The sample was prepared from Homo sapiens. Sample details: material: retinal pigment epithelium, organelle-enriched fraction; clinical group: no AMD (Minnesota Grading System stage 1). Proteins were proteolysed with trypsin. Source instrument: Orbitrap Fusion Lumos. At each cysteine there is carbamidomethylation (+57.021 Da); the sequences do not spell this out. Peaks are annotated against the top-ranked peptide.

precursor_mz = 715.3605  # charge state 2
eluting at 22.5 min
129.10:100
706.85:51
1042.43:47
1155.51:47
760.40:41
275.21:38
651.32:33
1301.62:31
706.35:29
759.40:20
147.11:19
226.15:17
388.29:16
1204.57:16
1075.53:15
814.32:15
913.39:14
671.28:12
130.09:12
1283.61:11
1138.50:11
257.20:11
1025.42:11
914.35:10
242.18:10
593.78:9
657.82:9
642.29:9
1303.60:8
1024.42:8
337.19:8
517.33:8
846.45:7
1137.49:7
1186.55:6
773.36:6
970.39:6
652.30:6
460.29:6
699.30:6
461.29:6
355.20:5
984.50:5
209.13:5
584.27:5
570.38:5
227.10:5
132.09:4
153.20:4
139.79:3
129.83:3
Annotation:
147.11  y(1) +K
275.21  y(2) +K
388.29  y(3) +I
517.33  y(4) +E
846.45  y(7) +DDV
1075.53  y(9) +ND
1204.57  y(10) +E
1301.62  y(11) +P
651.32  y(11)²⁺
226.15  b(2) +KP
355.20  b(3) +E
584.27  b(5) +ND
699.30  b(6) +D
814.32  b(7) +D
913.39  b(8) +V
1042.43  b(9) +E
1155.51  b(10) +I
1283.61  b(11) +K
129.10  y(1)-H2O
130.09  y(1)-NH3
257.20  y(2)-H2O
1186.55  y(10)-H2O
593.78  y(10)-H2O²⁺
209.13  b(2)-NH3
337.19  b(3)-H2O
1024.42  b(9)-H2O
1138.50  b(10)-NH3
706.35  precursor-H2O²⁺
706.85  precursor-NH3²⁺
227.10  PE internal
242.18  IK internal
1025.42  b(9)-H2O M+1
Candidates:
  KPENDDDVEIKK	0.99
PTMs: none; Matched intensity: 79%; Observed mass: 1428.706 Da